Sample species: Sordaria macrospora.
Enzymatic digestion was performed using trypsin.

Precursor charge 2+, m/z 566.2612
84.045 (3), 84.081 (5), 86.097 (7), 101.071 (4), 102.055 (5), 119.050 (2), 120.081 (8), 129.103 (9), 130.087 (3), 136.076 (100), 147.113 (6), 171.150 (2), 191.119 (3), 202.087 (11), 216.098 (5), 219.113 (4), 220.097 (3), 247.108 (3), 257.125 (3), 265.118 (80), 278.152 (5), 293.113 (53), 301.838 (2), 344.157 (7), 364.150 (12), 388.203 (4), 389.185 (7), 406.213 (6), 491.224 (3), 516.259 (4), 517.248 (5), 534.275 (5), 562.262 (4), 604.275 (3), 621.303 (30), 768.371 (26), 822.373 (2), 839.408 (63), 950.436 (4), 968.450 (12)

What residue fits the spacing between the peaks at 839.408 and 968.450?
The spacing comes out at 129.042. That corresponds to glutamate (E), residue mass 129.043.

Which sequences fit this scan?
* YEAFSQQMK (99%)

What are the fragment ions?
136.076 [Y immonium], 265.118 [a2], 839.408 [y7], 293.113 [b2], 621.303 [y5], 768.371 [y6], 968.450 [y8], 364.150 [b3], 129.103 [y1-H2O], 120.081 [F immonium], 344.157 [int(SQQ)], 389.185 [y3-NH3], 147.113 [y1], 406.213 [y3], 534.275 [y4], 278.152 [y2], 517.248 [y4-NH3], 84.081 [K-NH3 immonium], 216.098 [int(SQ)], 102.055 [E immonium], 388.203 [y3-H2O], 219.113 [int(AF)], 516.259 [y4-H2O], 950.436 [y8-H2O], 101.071 [Q immonium], 191.119 [int(AF-CO)], 491.224 [int(FSQQ)], 257.125 [int(QQ)], 84.045 [E-H2O immonium], 130.087 [y1-NH3], 604.275 [y5-NH3]